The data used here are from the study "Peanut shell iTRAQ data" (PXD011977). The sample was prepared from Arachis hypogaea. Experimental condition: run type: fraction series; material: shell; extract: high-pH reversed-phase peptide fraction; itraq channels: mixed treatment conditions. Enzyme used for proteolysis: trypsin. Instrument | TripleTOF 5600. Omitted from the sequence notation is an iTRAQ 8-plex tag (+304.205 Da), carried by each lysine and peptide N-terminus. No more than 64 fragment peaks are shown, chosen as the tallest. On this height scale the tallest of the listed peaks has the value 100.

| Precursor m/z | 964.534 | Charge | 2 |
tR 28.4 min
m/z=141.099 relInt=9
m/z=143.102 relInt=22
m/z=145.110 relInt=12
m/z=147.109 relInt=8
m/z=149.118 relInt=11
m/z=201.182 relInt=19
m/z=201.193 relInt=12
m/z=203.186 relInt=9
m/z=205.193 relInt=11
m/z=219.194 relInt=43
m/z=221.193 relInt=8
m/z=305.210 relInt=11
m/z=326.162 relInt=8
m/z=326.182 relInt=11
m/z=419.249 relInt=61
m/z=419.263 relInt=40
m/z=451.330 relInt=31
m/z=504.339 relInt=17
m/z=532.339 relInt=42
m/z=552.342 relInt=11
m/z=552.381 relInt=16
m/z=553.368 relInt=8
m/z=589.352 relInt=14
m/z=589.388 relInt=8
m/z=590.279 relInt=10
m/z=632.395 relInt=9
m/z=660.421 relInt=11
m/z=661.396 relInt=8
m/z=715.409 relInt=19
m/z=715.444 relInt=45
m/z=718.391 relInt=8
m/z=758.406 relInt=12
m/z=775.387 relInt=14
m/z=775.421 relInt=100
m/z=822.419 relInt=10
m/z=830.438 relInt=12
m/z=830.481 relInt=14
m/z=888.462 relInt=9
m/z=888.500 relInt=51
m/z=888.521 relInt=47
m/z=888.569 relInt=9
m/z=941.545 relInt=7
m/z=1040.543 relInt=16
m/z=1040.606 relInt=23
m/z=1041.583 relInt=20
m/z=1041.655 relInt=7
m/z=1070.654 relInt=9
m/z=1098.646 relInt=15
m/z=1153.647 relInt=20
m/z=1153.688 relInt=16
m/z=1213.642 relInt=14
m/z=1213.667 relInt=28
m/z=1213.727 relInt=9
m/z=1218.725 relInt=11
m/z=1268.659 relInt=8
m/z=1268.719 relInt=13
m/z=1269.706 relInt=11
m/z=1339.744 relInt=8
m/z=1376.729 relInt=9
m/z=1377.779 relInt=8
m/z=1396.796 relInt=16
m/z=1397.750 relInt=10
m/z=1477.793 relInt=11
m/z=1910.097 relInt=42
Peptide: NLGADLPIDYTK
Match confidence: almost certain
Modifications: only the fixed ones | Elemental formula: C73[13C]14H142N20[15N]2O26 | Share of listed intensity explained: 39% | Bonds covered: 10 of 11 | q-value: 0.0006 | Source protein: Enoyl reductase (ER) domain-containing protein (Ahy_B06g085054, A0A444YTE4) | Location: 202-213 | Protein's organism: Arachis hypogaea
Annotated peaks:
1040.606,y6
1153.688,y7
1268.719,y8
1339.744,y9
419.249,b1
532.339,b2
589.352,b3
775.421,b5
888.500,b6
1098.646,b8
1213.667,b9
1376.729,b10
1477.793,b11
758.406,b5-NH3
504.339,a2
1070.654,a8
590.279,int(PIDYT)
305.210,whole tag